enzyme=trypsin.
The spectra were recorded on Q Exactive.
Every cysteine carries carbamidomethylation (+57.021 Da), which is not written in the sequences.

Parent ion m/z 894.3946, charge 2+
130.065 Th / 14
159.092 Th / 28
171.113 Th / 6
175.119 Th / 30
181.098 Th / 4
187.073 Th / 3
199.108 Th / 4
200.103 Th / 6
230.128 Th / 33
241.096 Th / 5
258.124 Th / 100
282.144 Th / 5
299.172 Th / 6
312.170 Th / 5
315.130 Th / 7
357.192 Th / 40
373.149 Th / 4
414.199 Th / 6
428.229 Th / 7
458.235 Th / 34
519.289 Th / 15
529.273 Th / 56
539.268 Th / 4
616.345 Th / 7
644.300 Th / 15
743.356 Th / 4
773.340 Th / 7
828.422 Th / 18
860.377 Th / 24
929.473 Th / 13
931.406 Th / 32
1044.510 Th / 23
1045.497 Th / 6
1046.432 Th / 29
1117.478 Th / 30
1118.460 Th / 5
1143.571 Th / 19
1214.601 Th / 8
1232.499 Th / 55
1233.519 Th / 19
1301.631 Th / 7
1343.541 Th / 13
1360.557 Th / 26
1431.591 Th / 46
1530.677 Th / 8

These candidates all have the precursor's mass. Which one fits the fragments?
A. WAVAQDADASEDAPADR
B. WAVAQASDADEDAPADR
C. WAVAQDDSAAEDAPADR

Answer A: WAVAQDADASEDAPADR. Matched b and y ion counts: 16 for A, 12 for B and 13 for C.

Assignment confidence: secure, 99%
Fragment assignments:
159.092: imm W
171.113: AV internal
175.119: y1+
200.103: AQ internal
230.128: a2+
258.124: b2+
299.172: VAQ internal
315.130: AQD internal
357.192: b3+
414.199: VAQD internal
428.229: b4+
458.235: y4+
529.273: y5+
644.300: y6+
773.340: y7+
860.377: y8+
931.406: y9+
1046.432: y10+
1117.478: y11+
1232.499: y12+
1343.541: y13-NH3+
1360.557: y13+
1431.591: y14+
1530.677: y15+
Probably mixed in: ADPTTSAVDTPDAEAVAR (2+, m/z 893.93): b2+ 187.073, y6+ 616.345, b8+ 743.356, y8+ 828.422, y9+ 929.473, y12+ 1214.601, y13+ 1301.631